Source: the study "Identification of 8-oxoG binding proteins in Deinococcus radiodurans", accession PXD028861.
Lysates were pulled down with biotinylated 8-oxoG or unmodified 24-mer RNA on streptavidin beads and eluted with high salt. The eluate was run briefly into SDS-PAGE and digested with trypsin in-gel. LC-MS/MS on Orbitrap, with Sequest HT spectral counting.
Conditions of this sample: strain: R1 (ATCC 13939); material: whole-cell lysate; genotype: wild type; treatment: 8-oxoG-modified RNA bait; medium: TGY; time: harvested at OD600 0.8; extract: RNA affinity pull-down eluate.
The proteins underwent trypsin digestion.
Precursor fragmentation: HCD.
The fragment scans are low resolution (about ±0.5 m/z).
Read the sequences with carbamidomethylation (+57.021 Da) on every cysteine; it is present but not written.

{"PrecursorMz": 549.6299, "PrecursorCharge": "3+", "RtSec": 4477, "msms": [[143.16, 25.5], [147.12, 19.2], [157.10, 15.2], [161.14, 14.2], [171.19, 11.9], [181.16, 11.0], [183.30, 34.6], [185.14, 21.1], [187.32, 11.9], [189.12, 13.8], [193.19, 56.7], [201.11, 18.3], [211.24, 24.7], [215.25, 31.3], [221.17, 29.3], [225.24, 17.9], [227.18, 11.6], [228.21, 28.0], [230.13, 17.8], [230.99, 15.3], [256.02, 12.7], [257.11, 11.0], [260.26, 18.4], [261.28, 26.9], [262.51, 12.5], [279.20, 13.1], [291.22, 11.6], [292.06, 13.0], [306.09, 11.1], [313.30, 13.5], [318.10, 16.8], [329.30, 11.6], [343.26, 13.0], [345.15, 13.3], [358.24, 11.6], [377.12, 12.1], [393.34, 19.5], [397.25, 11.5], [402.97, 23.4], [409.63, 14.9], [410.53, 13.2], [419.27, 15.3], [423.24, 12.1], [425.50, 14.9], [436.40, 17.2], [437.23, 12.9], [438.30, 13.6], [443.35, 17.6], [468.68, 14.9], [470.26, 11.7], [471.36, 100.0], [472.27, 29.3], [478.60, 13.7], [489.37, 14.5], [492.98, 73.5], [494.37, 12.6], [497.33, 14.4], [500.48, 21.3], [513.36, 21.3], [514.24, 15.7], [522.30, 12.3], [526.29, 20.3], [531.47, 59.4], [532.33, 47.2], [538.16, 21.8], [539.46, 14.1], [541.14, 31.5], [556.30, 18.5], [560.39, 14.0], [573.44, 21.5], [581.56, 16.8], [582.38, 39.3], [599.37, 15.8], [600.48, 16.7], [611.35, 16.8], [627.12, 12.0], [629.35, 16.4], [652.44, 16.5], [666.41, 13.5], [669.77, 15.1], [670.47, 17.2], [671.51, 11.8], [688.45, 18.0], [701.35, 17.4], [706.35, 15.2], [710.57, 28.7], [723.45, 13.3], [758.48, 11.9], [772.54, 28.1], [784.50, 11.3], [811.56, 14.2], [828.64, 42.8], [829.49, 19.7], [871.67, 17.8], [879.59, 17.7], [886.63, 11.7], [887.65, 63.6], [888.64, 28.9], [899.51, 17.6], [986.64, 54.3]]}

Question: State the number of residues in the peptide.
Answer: It contains 16 residues.

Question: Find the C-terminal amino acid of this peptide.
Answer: Lysine, written K.

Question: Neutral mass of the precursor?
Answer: 1645.868 Da, obtained as 3 × (m/z − 1.00728).

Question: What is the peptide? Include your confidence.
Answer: STGPYSLITQQPLGGK - almost certain, 99%

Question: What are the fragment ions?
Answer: 147.12 (y1 +K), 261.28 (y3 +GG), 471.36 (y5 +PL), 599.37 (y6 +Q), 828.64 (y8 +TQ), 189.12 (b2 +ST), 343.26 (b4 +GP), 706.35 (b7 +YSL), 171.19 (b2-H2O), 228.21 (b3-H2O), 688.45 (b7-H2O), 161.14 (a2), 472.27 (y5 13C), 829.49 (y8 13C)

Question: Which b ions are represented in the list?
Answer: b2, b4 and b7.

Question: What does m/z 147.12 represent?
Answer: mz=147.12; ion=y1; description=the last residue (K), charge 1+